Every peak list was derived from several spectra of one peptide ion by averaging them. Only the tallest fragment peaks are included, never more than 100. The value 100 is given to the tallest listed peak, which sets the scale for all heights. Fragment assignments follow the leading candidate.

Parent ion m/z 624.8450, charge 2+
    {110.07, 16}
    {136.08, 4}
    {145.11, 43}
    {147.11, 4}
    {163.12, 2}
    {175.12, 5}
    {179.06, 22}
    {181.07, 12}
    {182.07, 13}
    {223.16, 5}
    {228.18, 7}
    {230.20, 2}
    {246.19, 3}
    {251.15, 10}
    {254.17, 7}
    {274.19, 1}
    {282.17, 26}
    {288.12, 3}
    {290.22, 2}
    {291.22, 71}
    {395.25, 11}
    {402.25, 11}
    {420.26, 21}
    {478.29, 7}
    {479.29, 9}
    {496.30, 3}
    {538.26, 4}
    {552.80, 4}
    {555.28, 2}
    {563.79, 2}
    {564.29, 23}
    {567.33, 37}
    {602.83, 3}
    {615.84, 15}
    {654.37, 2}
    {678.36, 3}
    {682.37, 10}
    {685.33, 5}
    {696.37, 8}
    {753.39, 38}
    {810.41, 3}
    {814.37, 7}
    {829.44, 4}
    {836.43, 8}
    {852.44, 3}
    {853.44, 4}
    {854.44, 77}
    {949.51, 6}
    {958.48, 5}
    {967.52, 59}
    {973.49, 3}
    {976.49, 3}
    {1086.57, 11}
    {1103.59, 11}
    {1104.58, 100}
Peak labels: y_1 at 291.22; y_2 at 420.26; y_3 at 567.33; y_4 at 696.37; y_5 at 753.39; y_6 at 854.44; y_7 at 967.52; b_1 at 282.17; b_2 at 395.25; b_3 at 496.30; b_5 at 682.37; b_6 at 829.44; b_7 at 958.48; y_1-NH3 at 274.19; y_2-H2O at 402.25; y_4-H2O at 678.36; y_6-H2O at 836.43; y_7-H2O at 949.51; b_3-H2O at 478.29; a_1 at 254.17; a_5 at 654.37; p-H2O(2+) at 615.84; internal TGE at 288.12; Imm-H at 110.07; cleaved tag at 145.11
Candidates:
- [iTRAQ4plex]-HLTGEFEK[iTRAQ4plex], probability 99%
Modifications: an iTRAQ 4-plex tag on the N-terminus and an iTRAQ 4-plex tag on K8; Order taken from the database: none

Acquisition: Taxonomy: Plasmodium falciparum. Fragmentation mode: HCD.